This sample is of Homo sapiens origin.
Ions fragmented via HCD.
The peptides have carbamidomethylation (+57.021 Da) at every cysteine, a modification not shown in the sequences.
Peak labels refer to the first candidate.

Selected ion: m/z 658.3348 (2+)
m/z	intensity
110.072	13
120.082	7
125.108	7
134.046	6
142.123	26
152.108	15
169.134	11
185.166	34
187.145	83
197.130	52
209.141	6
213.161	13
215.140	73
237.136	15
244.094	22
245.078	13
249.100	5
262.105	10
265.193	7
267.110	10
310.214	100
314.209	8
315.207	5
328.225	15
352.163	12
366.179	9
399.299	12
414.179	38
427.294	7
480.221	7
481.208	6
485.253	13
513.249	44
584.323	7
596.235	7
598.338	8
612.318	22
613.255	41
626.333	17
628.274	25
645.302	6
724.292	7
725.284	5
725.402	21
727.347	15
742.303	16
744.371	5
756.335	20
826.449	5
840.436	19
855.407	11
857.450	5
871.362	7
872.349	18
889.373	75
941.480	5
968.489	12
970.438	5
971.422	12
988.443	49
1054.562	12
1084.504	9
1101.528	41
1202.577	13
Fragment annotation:
ion	m/z
H immonium	110.072
F immonium	120.082
y1	134.046
int. LV-CO	185.166
a2	187.145
b2-H2O	197.130
int. HV-CO	209.141
int. LV	213.161
b2	215.140
int. HV	237.136
y2-H2O	244.094
y2-NH3	245.078
int. EH-H2O	249.100
y2	262.105
int. EH	267.110
b3-H2O	310.214
int. TLV	314.209
b3	328.225
int. HVD	352.163
int. EHV	366.179
a4	399.299
int. FEH	414.179
b4	427.294
int. HVDQ	480.221
int. EHVD	481.208
int. VFEH	513.249
y5-NH3	596.235
y5	613.255
y6-H2O	724.292
y6-NH3	725.284
y6	742.303
y7-H2O	871.362
y7-NH3	872.349
y7	889.373
y8-H2O	970.438
y8-NH3	971.422
y8	988.443
b9	1054.562
y9-NH3	1084.504
y9	1101.528
y10	1202.577
Interpretation: LTLVFEHVDQD
Match probability: 0.99
Calculated mass: 1314.6456 Da
Share of listed intensity explained: 77%
Bond coverage: 8 of 10
Source protein: Cyclin-dependent kinase 6 (CDK6, Q00534)
Protein positions: 94-104
Precursor neutral mass: 1314.655 Da
Residues whose order the peaks leave open: H7-D9